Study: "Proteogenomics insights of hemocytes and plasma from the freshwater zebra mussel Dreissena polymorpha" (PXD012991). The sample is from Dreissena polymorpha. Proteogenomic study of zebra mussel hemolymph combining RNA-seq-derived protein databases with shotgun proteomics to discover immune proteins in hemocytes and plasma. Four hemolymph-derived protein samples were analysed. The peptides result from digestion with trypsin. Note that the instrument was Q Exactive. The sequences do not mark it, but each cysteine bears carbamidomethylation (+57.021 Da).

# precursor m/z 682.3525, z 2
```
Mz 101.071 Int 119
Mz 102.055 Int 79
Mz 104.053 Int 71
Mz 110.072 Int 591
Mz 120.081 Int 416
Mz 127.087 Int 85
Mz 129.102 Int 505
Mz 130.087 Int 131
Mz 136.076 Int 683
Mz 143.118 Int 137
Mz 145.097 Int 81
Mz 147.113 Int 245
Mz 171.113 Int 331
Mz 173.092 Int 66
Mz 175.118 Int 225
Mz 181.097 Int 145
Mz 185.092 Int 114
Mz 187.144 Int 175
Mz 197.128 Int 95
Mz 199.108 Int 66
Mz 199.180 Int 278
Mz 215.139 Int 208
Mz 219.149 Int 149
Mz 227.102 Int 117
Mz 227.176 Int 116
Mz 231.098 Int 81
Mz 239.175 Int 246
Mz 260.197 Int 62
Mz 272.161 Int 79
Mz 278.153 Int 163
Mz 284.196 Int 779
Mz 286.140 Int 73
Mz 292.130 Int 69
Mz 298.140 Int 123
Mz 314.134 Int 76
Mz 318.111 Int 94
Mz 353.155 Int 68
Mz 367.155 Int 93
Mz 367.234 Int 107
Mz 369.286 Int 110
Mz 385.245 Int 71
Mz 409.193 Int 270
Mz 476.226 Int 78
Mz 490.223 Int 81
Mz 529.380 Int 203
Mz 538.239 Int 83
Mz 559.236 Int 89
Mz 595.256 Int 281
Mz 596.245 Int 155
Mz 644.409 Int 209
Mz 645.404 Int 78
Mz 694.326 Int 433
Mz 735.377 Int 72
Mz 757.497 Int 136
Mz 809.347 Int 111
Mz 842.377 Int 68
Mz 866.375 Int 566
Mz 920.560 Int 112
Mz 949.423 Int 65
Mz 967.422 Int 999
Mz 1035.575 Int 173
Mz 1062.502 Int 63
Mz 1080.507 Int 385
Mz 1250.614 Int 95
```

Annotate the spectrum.
m/z 967.42: y9
m/z 284.20: b3
m/z 866.38: y8
m/z 129.10: y1-H2O
m/z 694.33: y6
m/z 1080.51: y10
m/z 171.11: b2
m/z 595.26: y5
m/z 199.18: internal LL-CO
m/z 409.19: y3
m/z 147.11: y1
m/z 215.14: internal LT
m/z 187.14: internal LT-CO
m/z 278.15: y2
m/z 143.12: a2
m/z 130.09: y1-NH3
m/z 227.18: internal LL
m/z 809.35: y7
m/z 197.13: internal LT-H2O
m/z 1250.61: y12
m/z 318.11: internal GEM
m/z 538.24: y4
m/z 102.06: immonium E
m/z 272.16: internal LTG
m/z 286.14: internal VGE
m/z 104.05: immonium M
m/z 385.25: internal GLLT
m/z 1062.50: y10-H2O

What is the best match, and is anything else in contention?
LGLLTGDVGEMMK 0.99